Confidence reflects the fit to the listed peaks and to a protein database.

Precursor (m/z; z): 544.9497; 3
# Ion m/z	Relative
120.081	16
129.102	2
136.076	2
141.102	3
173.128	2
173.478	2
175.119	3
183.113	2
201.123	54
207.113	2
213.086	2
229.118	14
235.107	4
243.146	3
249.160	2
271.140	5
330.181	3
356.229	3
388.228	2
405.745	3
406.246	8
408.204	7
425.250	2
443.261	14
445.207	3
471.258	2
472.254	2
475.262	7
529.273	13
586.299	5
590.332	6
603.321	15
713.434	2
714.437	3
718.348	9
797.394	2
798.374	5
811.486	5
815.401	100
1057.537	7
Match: DLFSLK(gg)PDQSNVR (almost certain, 99%)
Chemical formula: C70H113N21O24 | Precursor error: +0.3 ppm | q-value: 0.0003 | Species: Mus musculus | Neutral mass: 1631.827 Da | Stretches of unproven order: D1-L2, F3-L5, N11-V12
Peak assignments:
immonium F	120.081
y1	175.119
a2	201.123
int FS-CO	207.113
int PD	213.086
b2	229.118
int FS	235.107
int LK(gg)	356.229
y3	388.228
y7++	408.204
int SLK(gg)-H2O	425.250
int SLK(gg)	443.261
b4-H2O	445.207
y4	475.262
y8++	529.273
y5-NH3	586.299
int FSLK(gg)	590.332
y5	603.321
y6	718.348
y7-H2O	797.394
y7-NH3	798.374
y7	815.401
y8	1057.537

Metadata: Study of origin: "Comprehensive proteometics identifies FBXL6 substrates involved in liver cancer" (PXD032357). This sample is of Mus musculus origin. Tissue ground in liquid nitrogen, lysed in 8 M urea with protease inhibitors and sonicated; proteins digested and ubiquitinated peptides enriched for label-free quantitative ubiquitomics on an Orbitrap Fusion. The sample: material: liver tissue; health: hepatocellular carcinoma. Proteins were cut into peptides with trypsin. Peptides were fragmented with HCD and the spectra were recorded on Orbitrap Fusion.